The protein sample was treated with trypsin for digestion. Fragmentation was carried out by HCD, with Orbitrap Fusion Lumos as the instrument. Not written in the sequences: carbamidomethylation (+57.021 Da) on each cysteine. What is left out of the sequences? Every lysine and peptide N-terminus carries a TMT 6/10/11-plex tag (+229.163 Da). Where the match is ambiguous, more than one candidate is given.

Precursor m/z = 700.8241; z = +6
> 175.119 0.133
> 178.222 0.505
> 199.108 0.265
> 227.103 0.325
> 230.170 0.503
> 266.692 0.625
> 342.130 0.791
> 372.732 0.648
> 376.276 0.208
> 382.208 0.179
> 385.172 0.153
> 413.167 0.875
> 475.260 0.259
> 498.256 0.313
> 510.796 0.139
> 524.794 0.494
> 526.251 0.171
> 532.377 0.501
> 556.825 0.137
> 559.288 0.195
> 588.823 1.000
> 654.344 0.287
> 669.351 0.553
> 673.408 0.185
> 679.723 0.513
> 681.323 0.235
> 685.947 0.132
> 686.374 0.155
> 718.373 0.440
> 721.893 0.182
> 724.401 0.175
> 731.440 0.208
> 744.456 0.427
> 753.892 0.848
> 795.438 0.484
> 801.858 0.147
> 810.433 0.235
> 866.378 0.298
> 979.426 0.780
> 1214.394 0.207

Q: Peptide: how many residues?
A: It has 33 residues.

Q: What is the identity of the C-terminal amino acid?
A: R = arginine.

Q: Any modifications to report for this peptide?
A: Yes. Reportable: oxidation on M1 and phosphorylation on S22.

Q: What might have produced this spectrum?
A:
1. M[Oxidation]LPHAPGVQMQAIPEDAIPEES[Phospho]GDEDEEDPDKR	0.99

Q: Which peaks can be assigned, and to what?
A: 175.119 y(1), 532.377 y(2), 266.692 y(2)^2, 744.456 y(4), 372.732 y(4)^2, 559.288 y(7)^2, 681.323 y(9)^2, 685.947 y(15)^3, 724.401 b(4), 795.438 b(5), 475.260 b(7)^2, 524.794 b(8)^2, 588.823 b(9)^2, 654.344 b(10)^2, 718.373 b(11)^2, 753.892 b(12)^2, 810.433 b(13)^2, 801.858 y(12)-H3PO4^2, 866.378 y(13)-H3PO4^2, 979.426 y(15)-H3PO4^2, 731.440 b(5)-CH4SO, 199.108 internal-PE-CO, 227.103 internal-PE, 342.130 internal-PED, 382.208 internal-PGVQ, 413.167 internal-PEDA, 526.251 internal-PEDAI, 230.170 whole tag

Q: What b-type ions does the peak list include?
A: b4, b5, b7, b8, b9, b10, b11, b12 and b13.

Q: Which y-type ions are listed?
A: y1, y2, y4, y7, y9 and y15.

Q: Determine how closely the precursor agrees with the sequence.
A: The theoretical value, m/z 700.8259, yields a relative error of -2.6 ppm.